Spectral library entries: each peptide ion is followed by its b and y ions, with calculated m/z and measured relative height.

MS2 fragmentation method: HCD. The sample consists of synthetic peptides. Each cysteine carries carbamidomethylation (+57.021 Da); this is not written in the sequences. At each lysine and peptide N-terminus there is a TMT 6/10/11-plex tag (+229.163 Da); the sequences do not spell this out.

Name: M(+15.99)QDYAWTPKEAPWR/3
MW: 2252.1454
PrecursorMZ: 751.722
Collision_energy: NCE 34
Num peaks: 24
175.119 69 y1
361.198 3 y2
377.206 13 b1
458.251 25 y3
505.264 4 b2
529.288 78 y4
556.824 100 y7++
607.348 28 y8++
620.291 26 b3
658.331 10 y5
700.388 22 y9++
735.906 17 y10++
783.354 9 b4
817.438 66 y11++
854.392 21 b5
862.940 9 b10++
874.952 8 y12++
898.458 5 b11++
938.981 13 y13++
1015.589 3 y6
1040.024 4 b13++
1112.641 33 y7
1213.689 10 y8
1399.768 4 y9

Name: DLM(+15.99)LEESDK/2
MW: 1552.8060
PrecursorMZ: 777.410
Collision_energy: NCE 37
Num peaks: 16
345.197 89 b1
376.276 100 y1
458.281 43 b2
491.303 14 y2
578.335 30 y3
605.317 12 b3
707.377 27 y4
718.401 4 b4
836.420 21 y5
847.443 5 b5
949.504 20 y6
976.486 3 b6
1063.518 1 b7
1096.539 4 y7
1178.545 4 b8
1209.623 1 y8

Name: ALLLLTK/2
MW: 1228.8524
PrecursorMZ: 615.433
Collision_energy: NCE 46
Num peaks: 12
301.207 96 b1
376.276 32 y1
414.291 100 b2
477.323 37 y2
527.375 86 b3
590.407 28 y3
640.460 45 b4
703.492 17 y4
753.544 10 b5
816.576 8 y5
854.591 2 b6
929.660 4 y6

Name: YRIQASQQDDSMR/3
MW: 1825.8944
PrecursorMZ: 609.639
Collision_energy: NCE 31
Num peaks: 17
175.119 37 y1
275.171 3 b2++
393.191 63 y3
395.742 3 b4++
431.261 3 b5++
474.777 3 b6++
508.218 37 y4
538.806 10 b7++
602.835 13 b8++
623.245 10 y5
660.349 60 b9++
717.862 100 b10++
751.304 13 y6
761.378 23 b11++
826.899 13 b12++
879.362 3 y7
966.395 7 y8

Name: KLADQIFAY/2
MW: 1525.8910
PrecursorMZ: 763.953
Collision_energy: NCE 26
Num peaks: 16
182.081 3 y1
253.118 4 y2
400.187 3 y3
443.792 33 b4++
507.821 32 b5++
564.363 71 b6++
587.428 3 b1
637.897 100 b7++
641.329 2 y5
673.416 92 b8++
700.512 1 b2
771.549 2 b3
886.576 8 b4
1014.635 7 b5
1127.719 10 b6
1274.787 2 b7

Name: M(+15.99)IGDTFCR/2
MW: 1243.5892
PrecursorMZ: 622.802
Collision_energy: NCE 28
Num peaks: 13
175.119 22 y1
335.150 2 y2
377.206 15 b1
482.218 2 y3
490.290 5 b2
547.311 2 b3
583.266 100 y4
662.338 41 b4
755.314 9 y6
763.386 6 b5
868.398 13 y7
910.454 7 b6
1070.485 3 b7

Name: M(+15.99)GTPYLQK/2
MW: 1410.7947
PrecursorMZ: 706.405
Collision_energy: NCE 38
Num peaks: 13
376.276 48 y1
377.206 12 b1
434.227 5 b2
439.271 5 y5++
504.334 38 y2
535.275 22 b3
617.418 24 y3
780.482 8 y4
795.391 6 b5
877.534 100 y5
908.475 3 b6
978.582 9 y6
1035.604 29 y7

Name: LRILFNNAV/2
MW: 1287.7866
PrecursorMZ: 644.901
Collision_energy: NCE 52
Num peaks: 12
118.086 44 y1
189.123 19 y2
343.254 100 b1
363.265 33 b4++
436.800 15 b5++
493.821 22 b6++
499.355 52 b2
550.843 4 b7++
612.439 15 b3
725.523 15 b4
872.592 7 b5
986.635 22 b6

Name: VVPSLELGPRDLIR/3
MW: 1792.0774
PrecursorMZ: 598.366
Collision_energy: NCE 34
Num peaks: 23
175.119 50 y1
288.203 3 y2
329.239 21 b1
385.238 2 y6++
401.287 39 y3
413.748 4 y7++
428.307 34 b2
470.290 100 y8++
516.314 4 y4
591.354 2 y10++
612.392 19 b4
634.870 2 y11++
639.393 4 b10++
683.396 35 y12++
696.906 62 b11++
725.476 16 b5
732.930 25 y13++
753.448 26 b12++
809.990 39 b13++
854.518 38 b6
939.573 1 y8
967.603 2 b7
1024.624 1 b8

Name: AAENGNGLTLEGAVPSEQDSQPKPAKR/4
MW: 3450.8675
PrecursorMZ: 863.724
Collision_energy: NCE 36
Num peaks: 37
175.119 6 y1
301.207 3 b1
372.244 6 b2
457.294 3 y8+++
501.287 7 b3
577.892 7 y6++
615.330 8 b4
642.698 22 y13+++
672.351 8 b5
675.721 2 y14+++
685.438 26 y8++
700.467 10 y4
742.951 3 y9++
786.394 14 b6
806.980 6 y10++
843.416 38 b7
871.502 4 y11++
915.018 6 y12++
946.522 1 y23+++
956.500 26 b8
963.544 100 y13++
1013.078 11 y14++
1048.597 4 y15++
1057.548 18 b9
1077.108 19 y16++
1141.629 11 y17++
1154.777 9 y6
1170.632 4 b10
1198.171 5 y18++
1248.695 3 y19++
1299.674 2 b11
1356.696 2 b12
1369.868 4 y8
1427.733 4 b13
1484.895 1 y9
1526.801 2 b14
1926.081 1 y13